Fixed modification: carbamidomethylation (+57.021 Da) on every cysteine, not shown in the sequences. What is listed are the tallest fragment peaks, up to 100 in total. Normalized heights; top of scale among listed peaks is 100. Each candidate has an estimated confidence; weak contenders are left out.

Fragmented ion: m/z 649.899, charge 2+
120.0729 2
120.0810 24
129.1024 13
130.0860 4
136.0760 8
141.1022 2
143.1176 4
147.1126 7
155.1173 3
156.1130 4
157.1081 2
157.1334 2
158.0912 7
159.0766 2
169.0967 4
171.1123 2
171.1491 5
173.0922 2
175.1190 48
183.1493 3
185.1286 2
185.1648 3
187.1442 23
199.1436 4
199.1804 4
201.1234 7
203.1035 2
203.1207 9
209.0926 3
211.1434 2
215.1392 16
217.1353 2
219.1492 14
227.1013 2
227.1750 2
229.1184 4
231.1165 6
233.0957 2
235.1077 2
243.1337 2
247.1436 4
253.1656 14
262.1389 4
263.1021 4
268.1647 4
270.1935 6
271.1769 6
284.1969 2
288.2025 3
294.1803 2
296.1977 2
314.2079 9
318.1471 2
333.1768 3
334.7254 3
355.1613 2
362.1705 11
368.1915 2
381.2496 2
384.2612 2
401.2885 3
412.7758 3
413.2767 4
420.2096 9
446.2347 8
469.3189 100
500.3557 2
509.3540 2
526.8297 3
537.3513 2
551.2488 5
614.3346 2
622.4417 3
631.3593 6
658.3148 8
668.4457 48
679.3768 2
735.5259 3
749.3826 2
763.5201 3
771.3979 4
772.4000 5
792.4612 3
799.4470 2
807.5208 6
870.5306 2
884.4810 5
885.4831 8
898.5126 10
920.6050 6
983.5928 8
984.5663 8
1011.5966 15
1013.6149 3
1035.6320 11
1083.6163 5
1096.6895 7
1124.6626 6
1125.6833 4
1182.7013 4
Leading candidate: VFDLRPAVIIR, probability 99%
Theoretical neutral mass: 1297.7870 Da
Matched intensity: 58%
Bond coverage: 8 of 10
Precursor neutral mass: 1297.783 Da
Residues the ladder does not order: V1-F2, P6-A7
Assigned peaks: 175.1190: y1, 288.2025: y2, 401.2885: y3, 500.3557: y4, 668.4457: y6, 334.7254: y6^2+, 412.7758: y7^2+, 469.3189: y8^2+, 526.8297: y9^2+, 247.1436: b2, 362.1705: b3, 631.3593: b5, 799.4470: b7, 898.5126: b8, 1011.5966: b9, 157.1081: y1-H2O, 158.0912: y1-NH3, 270.1935: y2-H2O, 271.1769: y2-NH3, 384.2612: y3-NH3, 807.5208: y7-NH3, 920.6050: y8-NH3, 1035.6320: y9-NH3, 1182.7013: y10-NH3, 614.3346: b5-NH3, 219.1492: a2, 141.1022: int. PA-CO, 143.1176: int. AV-CO, 169.0967: int. PA, 171.1123: int. AV, 199.1804: int. II-CO, 201.1234: int. DL-CO, 227.1750: int. II, 229.1184: int. DL, 235.1077: int. FD-CO, 263.1021: int. FD, 268.1647: int. PAV, 284.1969: int. AVI, 381.2496: int. PAVI, 120.0810: F immonium

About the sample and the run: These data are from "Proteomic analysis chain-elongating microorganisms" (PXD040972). The sample: organism: Clostridium kluyveri-dominated enrichment culture; material: cell pellet; medium: mineral medium. Protease used: trypsin. Spectra from Q Exactive, fragmentation method HCD.